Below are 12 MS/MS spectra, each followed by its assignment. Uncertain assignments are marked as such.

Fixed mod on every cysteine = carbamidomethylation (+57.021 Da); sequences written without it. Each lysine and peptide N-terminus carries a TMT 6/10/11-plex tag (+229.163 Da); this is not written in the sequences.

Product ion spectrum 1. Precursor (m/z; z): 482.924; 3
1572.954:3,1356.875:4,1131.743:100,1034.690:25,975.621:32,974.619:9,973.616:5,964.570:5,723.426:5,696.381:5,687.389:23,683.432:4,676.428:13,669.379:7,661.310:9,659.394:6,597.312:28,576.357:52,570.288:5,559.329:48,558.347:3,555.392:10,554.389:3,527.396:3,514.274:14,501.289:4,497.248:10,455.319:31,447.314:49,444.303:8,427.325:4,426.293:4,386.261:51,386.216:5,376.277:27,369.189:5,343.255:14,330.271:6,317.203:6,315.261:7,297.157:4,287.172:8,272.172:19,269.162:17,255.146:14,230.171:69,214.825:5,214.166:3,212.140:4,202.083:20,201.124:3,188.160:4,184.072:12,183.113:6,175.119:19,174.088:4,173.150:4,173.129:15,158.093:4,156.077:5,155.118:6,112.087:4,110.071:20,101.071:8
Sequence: LTDQVM[Oxidation]QNPR
Estimated confidence: almost certain, 99%
Backbone bonds with an ion: 9 of 9
Observed mass: 1445.750 Da
Residues the ladder does not order: none
Identified fragments:
- immonium Q, 101.071
- immonium R-NH3, 112.087
- y1-NH3, 158.093
- y1, 175.119
- whole tag, 230.171
- y2-NH3, 255.146
- y2, 272.172
- a1, 315.261
- b1, 343.255
- y3-NH3, 369.189
- y3, 386.216
- b2-H2O, 426.293
- b2, 444.303
- y4-NH3, 497.248
- y4, 514.274
- b3, 559.329
- y5-CH4SO, 597.312
- a4, 659.394
- y5, 661.310
- b4-H2O, 669.379
- b4, 687.389
- y6-CH4SO, 696.381

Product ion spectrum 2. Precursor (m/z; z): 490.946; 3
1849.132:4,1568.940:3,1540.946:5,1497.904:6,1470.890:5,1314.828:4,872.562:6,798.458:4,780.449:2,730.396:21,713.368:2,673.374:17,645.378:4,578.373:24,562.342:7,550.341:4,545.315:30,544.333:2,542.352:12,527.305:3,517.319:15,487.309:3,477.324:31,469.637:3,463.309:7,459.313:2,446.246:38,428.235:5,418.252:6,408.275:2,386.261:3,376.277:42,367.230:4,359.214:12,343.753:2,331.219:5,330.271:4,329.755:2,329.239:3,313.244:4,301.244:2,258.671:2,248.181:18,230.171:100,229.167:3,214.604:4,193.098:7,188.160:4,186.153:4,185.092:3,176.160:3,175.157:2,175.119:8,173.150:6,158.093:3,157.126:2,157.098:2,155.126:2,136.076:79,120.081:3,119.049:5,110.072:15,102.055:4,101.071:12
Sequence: ESVQGYTTK
Estimated confidence: almost certain, 99%
Backbone bonds with an ion: 8 of 8
Observed mass: 1469.816 Da
Residues the ladder does not order: none
Identified fragments:
- immonium Q, 101.071
- immonium E, 102.055
- immonium Y, 136.076
- whole tag, 230.171
- a1, 331.219
- b1, 359.214
- y1, 376.277
- a2, 418.252
- b2-H2O, 428.235
- b2, 446.246
- y2-H2O, 459.313
- y2, 477.324
- a3, 517.319
- b3-H2O, 527.305
- b3, 545.315
- y3, 578.373
- a4, 645.378
- b4, 673.374
- b5-NH3, 713.368
- b5, 730.396
- y5-H2O, 780.449
- y5, 798.458

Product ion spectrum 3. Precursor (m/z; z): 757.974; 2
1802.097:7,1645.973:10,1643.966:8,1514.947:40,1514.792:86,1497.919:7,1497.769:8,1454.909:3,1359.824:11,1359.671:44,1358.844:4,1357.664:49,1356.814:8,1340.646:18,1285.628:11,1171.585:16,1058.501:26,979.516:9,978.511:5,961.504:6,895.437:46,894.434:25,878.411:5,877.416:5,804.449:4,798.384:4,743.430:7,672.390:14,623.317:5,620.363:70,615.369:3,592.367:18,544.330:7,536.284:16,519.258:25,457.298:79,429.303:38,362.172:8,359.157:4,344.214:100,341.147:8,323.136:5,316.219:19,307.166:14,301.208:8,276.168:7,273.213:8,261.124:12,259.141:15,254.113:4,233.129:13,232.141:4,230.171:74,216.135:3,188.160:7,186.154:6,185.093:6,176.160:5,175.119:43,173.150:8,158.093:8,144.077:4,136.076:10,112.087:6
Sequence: ALAQALKEGR
Estimated confidence: about even, 55%
Alternative assignments: NITNLSRLVVR via the M+1 peak (less likely, 5%)
The fragments do not clearly separate these candidates.
Observed mass: 1513.933 Da
Identified fragments, assuming the first:
- immonium R-NH3, 112.087
- y1-NH3, 158.093
- y1, 175.119
- whole tag, 230.171
- y2, 232.141
- a1, 273.213
- b1, 301.208
- p, 1514.947

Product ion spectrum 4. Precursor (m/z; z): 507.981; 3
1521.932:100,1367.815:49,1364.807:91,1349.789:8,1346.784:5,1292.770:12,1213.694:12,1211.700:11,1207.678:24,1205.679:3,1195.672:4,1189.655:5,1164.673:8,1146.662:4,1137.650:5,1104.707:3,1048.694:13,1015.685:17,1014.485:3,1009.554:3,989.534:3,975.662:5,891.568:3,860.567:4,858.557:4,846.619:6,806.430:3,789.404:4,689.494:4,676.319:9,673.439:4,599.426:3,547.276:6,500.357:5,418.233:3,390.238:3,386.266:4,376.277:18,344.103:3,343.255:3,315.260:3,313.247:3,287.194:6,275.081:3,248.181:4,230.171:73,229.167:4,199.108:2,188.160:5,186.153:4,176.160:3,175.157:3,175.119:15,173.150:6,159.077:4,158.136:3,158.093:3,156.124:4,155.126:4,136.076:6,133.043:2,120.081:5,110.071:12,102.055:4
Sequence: GMEELKK
Estimated confidence: highly likely, 90%
Backbone bonds with an ion: 6 of 6
Observed mass: 1520.921 Da
Residues the ladder does not order: none
Identified fragments:
- immonium E, 102.055
- whole tag, 230.171
- b1, 287.194
- y1, 376.277
- a2, 390.238
- b2, 418.233
- b3, 547.276
- b4, 676.319
- b5, 789.404
- y3, 846.619
- y4, 975.662
- y5, 1104.707
- b6, 1146.662
- p, 1521.932

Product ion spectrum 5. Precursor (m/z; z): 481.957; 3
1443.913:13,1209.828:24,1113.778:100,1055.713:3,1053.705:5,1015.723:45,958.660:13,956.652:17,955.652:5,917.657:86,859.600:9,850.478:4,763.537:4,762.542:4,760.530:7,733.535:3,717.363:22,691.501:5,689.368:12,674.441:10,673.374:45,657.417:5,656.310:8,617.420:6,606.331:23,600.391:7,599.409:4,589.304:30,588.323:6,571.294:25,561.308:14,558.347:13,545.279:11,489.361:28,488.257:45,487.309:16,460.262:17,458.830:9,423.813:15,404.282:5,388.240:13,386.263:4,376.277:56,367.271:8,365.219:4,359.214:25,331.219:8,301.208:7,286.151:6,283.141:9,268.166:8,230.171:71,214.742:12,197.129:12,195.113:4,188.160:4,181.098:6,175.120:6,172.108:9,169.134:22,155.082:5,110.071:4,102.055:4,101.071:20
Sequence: ASVADPGQLK
Estimated confidence: almost certain, 99%
Backbone bonds with an ion: 9 of 9
Observed mass: 1442.849 Da
Residues the ladder does not order: none
Identified fragments:
- immonium Q, 101.071
- whole tag, 230.171
- b1, 301.208
- y1, 376.277
- b2, 388.240
- b3, 487.309
- y2, 489.361
- b4, 558.347
- y3-H2O, 599.409
- y3-NH3, 600.391
- y3, 617.420
- y4-NH3, 657.417
- b5, 673.374
- y4, 674.441

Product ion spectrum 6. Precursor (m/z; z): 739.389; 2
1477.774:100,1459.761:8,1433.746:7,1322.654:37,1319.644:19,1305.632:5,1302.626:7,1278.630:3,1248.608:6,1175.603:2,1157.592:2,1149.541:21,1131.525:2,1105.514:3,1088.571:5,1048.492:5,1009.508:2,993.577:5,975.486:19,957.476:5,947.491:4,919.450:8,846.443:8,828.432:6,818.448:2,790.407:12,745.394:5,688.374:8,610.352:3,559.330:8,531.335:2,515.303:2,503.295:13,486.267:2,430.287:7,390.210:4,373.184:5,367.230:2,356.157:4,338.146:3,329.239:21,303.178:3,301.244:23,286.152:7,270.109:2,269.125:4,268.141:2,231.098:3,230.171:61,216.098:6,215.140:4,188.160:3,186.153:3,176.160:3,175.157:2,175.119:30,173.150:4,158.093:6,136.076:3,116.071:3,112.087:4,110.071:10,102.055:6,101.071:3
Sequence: VTEEGTELSQR
Estimated confidence: almost certain, 99%
Backbone bonds with an ion: 10 of 10
Observed mass: 1476.763 Da
Residues the ladder does not order: none
Identified fragments:
- immonium Q, 101.071
- immonium E, 102.055
- immonium R-NH3, 112.087
- y1-NH3, 158.093
- y1, 175.119
- internal SQ, 216.098
- whole tag, 230.171
- internal TE, 231.098
- y2-NH3, 286.152
- a1, 301.244
- y2, 303.178
- b1, 329.239
- y3-NH3, 373.184
- y3, 390.210
- b2, 430.287
- y4-NH3, 486.267
- y4, 503.295
- a3, 531.335
- b3, 559.330
- b4, 688.374
- b5, 745.394
- y7, 790.407
- a6, 818.448
- b6-H2O, 828.432
- b6, 846.443
- y8, 919.450
- a7, 947.491
- b7-H2O, 957.476
- b7, 975.486
- y9, 1048.492
- b8, 1088.571
- y10-H2O, 1131.525
- y10, 1149.541
- b9-H2O, 1157.592
- b9, 1175.603
- p, 1477.774

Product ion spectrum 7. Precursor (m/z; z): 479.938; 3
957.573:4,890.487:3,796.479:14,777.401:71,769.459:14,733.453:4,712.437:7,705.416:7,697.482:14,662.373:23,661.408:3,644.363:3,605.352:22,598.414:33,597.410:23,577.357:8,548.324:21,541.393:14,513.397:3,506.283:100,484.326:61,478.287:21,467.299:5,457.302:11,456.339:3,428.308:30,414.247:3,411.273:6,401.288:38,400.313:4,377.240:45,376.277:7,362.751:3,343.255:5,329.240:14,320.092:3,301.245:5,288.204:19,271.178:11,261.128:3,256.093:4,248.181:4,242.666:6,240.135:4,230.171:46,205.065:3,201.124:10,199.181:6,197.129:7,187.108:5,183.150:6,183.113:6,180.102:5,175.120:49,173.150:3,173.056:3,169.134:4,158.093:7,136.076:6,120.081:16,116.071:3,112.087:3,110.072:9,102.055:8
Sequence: FEVGDIM[Oxidation]LIR
Estimated confidence: almost certain, 99%
Backbone bonds with an ion: 9 of 9
Observed mass: 1436.792 Da
Residues the ladder does not order: none
Identified fragments:
- immonium E, 102.055
- immonium R-NH3, 112.087
- immonium F, 120.081
- y1-NH3, 158.093
- internal GD, 173.056
- y1, 175.120
- whole tag, 230.171
- internal IM[Oxidation], 261.128
- y2-NH3, 271.178
- y2, 288.204
- b1, 377.240
- y3, 401.288
- a2, 478.287
- y4-CH4SO, 484.326
- b2, 506.283
- y4, 548.324
- a3, 577.357
- y5-CH4SO, 597.410
- b3, 605.352
- b4-H2O, 644.363
- y5, 661.408
- b4, 662.373
- y6-CH4SO, 712.437
- y7-CH4SO, 769.459
- b5, 777.401
- b6, 890.487

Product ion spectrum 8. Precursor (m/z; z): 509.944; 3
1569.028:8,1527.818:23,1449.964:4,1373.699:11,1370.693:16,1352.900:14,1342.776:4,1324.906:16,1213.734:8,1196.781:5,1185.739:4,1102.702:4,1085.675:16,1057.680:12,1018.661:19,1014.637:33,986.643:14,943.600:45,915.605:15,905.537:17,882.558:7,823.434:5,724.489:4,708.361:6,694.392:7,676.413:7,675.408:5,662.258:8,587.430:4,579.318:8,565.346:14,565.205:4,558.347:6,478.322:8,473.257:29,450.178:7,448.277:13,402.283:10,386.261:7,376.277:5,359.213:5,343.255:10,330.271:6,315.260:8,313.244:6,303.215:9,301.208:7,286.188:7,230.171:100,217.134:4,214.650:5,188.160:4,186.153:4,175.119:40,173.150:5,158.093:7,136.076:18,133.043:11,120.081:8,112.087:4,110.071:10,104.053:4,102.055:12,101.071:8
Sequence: AFMECQKR
Estimated confidence: highly likely, 90%
Backbone bonds with an ion: 5 of 7
Observed mass: 1526.810 Da
Residues the ladder does not order: C5-K7
Identified fragments:
- immonium Q, 101.071
- immonium E, 102.055
- immonium M, 104.053
- immonium R-NH3, 112.087
- immonium F, 120.081
- immonium C(cam), 133.043
- y1-NH3, 158.093
- y1, 175.119
- whole tag, 230.171
- b1, 301.208
- b2, 448.277
- b3, 579.318
- b4, 708.361
- p, 1527.818

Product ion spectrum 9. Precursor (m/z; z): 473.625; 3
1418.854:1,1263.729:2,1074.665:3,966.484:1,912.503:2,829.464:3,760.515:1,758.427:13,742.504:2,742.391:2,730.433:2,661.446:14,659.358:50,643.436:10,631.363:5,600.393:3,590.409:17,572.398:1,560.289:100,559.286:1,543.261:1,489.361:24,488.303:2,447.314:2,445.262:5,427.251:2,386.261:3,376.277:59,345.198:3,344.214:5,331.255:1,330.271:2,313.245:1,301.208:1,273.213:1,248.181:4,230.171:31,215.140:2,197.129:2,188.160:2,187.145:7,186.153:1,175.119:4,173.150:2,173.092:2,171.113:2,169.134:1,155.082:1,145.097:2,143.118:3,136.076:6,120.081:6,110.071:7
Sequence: NTDVVATLK
Estimated confidence: almost certain, 99%
Backbone bonds with an ion: 8 of 8
Observed mass: 1417.853 Da
Residues the ladder does not order: none
Identified fragments:
- internal VA-CO, 143.118
- internal AT-CO, 145.097
- internal AT-H2O, 155.082
- internal VA, 171.113
- internal AT, 173.092
- internal TL-CO, 187.145
- internal TL-H2O, 197.129
- internal TL, 215.140
- whole tag, 230.171
- b1, 344.214
- y1, 376.277
- b2-H2O, 427.251
- b2, 445.262
- y2, 489.361
- b3-NH3, 543.261
- b3, 560.289
- y3-H2O, 572.398
- y3, 590.409
- a4, 631.363
- y4-H2O, 643.436
- b4, 659.358
- y4, 661.446
- a5, 730.433
- y5-H2O, 742.504
- b5, 758.427
- y5, 760.515
- b6, 829.464
- b7-H2O, 912.503

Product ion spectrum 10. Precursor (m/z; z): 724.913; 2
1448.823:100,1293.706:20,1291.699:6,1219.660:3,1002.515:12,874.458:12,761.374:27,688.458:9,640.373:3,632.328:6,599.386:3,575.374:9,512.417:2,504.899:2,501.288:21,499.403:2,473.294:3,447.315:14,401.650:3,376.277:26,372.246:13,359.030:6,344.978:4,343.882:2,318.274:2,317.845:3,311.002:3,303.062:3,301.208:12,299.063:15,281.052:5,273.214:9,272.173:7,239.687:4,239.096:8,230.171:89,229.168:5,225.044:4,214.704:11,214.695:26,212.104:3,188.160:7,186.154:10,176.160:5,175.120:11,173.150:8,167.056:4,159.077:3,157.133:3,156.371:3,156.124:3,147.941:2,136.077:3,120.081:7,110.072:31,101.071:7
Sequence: AAEMELQAK
Estimated confidence: almost certain, 99%
Backbone bonds with an ion: 8 of 8
Observed mass: 1447.811 Da
Residues the ladder does not order: none
Identified fragments:
- immonium Q, 101.071
- whole tag, 230.171
- a1, 273.214
- b1, 301.208
- b2, 372.246
- y1, 376.277
- y2, 447.315
- a3, 473.294
- b3, 501.288
- y3, 575.374
- b4, 632.328
- y4, 688.458
- b5, 761.374
- b6, 874.458
- b7, 1002.515
- p, 1448.823

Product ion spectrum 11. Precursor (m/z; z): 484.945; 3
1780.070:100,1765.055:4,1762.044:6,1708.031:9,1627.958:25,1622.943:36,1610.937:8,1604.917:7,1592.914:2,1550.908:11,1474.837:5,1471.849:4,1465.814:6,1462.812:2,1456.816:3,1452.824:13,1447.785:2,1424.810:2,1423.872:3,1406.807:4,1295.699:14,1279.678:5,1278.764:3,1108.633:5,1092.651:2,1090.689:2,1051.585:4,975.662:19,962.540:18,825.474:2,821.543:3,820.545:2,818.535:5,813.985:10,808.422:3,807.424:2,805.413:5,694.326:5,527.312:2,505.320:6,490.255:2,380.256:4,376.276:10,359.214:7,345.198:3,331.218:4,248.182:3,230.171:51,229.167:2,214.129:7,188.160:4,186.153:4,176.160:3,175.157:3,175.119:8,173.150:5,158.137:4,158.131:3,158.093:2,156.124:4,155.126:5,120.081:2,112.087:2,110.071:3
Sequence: DFSDKINR
Estimated confidence: highly likely, 90%
Backbone bonds with an ion: 4 of 7
Observed mass: 1451.813 Da
Residues the ladder does not order: F2-D4, I6-N7
Identified fragments:
- immonium R-NH3, 112.087
- immonium F, 120.081
- y1-NH3, 158.093
- y1, 175.119
- whole tag, 230.171
- b1, 345.198
- y4²⁺, 380.256
- b4, 694.326
- b5, 1051.585
- y7, 1108.633
- p, 1452.824

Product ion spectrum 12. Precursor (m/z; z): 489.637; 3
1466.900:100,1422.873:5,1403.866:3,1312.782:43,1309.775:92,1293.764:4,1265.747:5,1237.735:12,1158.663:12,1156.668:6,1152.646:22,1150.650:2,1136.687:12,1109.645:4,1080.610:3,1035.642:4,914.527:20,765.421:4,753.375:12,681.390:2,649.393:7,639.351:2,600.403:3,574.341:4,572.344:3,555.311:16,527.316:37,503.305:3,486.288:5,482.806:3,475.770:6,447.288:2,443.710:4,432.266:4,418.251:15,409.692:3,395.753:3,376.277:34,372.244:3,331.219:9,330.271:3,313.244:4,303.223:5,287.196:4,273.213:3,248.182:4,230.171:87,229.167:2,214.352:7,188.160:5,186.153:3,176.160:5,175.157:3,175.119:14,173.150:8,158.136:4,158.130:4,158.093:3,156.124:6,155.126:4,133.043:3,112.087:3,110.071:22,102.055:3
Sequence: TTAACKK
Estimated confidence: highly likely, 90%
Backbone bonds with an ion: 5 of 6
Observed mass: 1465.889 Da
Residues the ladder does not order: C5-K6
Identified fragments:
- immonium C(cam), 133.043
- whole tag, 230.171
- a1, 303.223
- b1, 331.219
- y1, 376.277
- b2, 432.266
- y3²⁺, 447.288
- y4²⁺, 482.806
- b3, 503.305
- b4, 574.341
- y5, 1035.642
- y6, 1136.687
- p, 1466.900

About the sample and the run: The material is from Homo sapiens. For digestion, trypsin was used. Instrument | Q Exactive HF-X. Fragment m/z values are singly charged equivalents where a charge could be assigned, and as recorded otherwise.